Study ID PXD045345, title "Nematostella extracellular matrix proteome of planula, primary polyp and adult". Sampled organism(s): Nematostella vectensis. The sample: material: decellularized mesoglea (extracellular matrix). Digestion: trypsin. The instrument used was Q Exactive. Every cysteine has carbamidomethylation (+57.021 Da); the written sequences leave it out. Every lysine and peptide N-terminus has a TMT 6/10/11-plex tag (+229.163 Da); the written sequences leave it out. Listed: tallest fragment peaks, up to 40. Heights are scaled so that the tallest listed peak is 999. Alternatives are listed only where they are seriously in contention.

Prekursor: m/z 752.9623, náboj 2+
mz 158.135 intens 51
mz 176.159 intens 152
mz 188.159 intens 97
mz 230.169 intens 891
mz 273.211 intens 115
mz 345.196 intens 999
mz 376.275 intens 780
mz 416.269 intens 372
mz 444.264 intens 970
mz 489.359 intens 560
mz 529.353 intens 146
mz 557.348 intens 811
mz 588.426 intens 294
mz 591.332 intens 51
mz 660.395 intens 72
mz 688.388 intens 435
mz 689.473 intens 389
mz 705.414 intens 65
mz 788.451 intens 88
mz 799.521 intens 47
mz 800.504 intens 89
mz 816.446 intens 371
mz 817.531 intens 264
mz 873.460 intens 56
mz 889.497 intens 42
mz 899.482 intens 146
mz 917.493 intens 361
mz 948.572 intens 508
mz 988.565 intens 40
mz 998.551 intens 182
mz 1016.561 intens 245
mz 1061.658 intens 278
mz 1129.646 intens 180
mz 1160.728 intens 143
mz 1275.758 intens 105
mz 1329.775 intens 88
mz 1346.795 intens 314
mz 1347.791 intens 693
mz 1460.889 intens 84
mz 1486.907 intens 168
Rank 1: DVIMQTVLK, 99%
Mods: only the fixed ones
Monoisotopic mass: 1503.9100 Da
Error: +0.0 ppm
Explained intensity: 83%
Bond coverage: 8 of 8
Protein's organism: Nematostella vectensis
Assignments:
whole tag 230.169
b1 345.196
y1 376.275
a2 416.269
b2 444.264
y2 489.359
a3 529.353
b3 557.348
y3 588.426
a4 660.395
b4 688.388
y4 689.473
a5 788.451
y5-H2O 799.521
y5-NH3 800.504
b5 816.446
y5 817.531
a6 889.497
b6-H2O 899.482
b6 917.493
y6 948.572
a7 988.565
b7-H2O 998.551
b7 1016.561
y7 1061.658
b8 1129.646
y8 1160.728